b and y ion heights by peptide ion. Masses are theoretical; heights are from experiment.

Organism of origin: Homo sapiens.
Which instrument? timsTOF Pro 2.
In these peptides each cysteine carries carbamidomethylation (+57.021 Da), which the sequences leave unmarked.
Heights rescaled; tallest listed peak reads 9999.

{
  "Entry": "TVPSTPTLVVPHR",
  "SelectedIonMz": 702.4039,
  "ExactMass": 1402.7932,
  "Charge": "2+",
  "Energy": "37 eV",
  "mass": [409.231, 508.299, 583.309, 607.367, 720.452, 821.499, 918.552, 1019.600, 1106.632, 1203.684],
  "int": [9999, 5288, 1736, 4050, 3554, 1157, 5454, 2479, 5786, 6113],
  "annotation": ["y3", "y4", "b6", "y5", "y6", "y7", "y8", "y9", "y10", "y11"]
}

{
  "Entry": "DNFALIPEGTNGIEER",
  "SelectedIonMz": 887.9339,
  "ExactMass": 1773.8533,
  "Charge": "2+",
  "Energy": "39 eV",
  "mass": [377.146, 448.183, 561.267, 674.351, 818.400, 1058.515, 1101.517, 1214.601, 1327.685, 1398.722],
  "int": [3183, 3686, 9999, 4245, 3017, 3183, 5810, 4077, 2514, 1732],
  "annotation": ["b3", "b4", "b5", "b6", "y7", "b10", "y10", "y11", "y12", "y13"]
}

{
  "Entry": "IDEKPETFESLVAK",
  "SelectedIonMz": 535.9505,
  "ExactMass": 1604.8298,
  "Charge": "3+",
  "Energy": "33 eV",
  "mass": [218.150, 317.218, 430.302, 486.256, 517.334, 583.309, 624.845, 689.367, 730.369, 746.880, 793.445, 813.399, 894.493, 960.467, 1023.536, 1120.589],
  "int": [6782, 5737, 2087, 4782, 1999, 4433, 7997, 5654, 956, 7216, 9999, 4260, 5219, 3391, 3999, 6347],
  "annotation": ["y2", "y3", "y4", "b4", "y5", "b5", "y11²⁺", "y12²⁺", "b13²⁺", "y13²⁺", "y7", "b7", "y8", "b8", "y9", "y10"]
}

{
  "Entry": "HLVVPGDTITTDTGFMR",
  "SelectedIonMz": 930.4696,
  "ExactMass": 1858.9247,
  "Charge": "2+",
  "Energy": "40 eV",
  "mass": [306.159, 350.219, 449.287, 603.361, 611.297, 718.388, 932.520, 1041.503, 1249.642, 1411.652, 1510.721, 1609.789],
  "int": [5483, 806, 9999, 3305, 6210, 5244, 5405, 1532, 3225, 806, 1693, 3628],
  "annotation": ["y2", "b3", "b4", "b6", "y5", "b7", "b9", "y9", "b12", "y13", "y14", "y15"]
}

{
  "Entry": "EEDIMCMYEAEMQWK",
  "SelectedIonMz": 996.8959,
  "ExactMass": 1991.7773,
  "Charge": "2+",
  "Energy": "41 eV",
  "mass": [259.092, 333.192, 374.119, 461.251, 487.203, 592.291, 618.244, 721.334, 778.275, 792.371, 909.315, 921.413, 1072.378, 1084.477, 1201.421, 1215.517, 1272.458, 1375.548, 1506.588, 1619.672],
  "int": [5351, 6650, 9999, 8163, 2649, 2324, 6596, 2486, 2324, 3730, 3730, 1676, 4108, 6000, 4648, 2810, 1999, 4108, 2054, 2486],
  "annotation": ["b2", "y2", "b3", "y3", "b4", "y4", "b5", "y5", "b6", "y6", "b7", "y7", "b8", "y8", "b9", "y9", "b10", "y10", "y11", "y12"]
}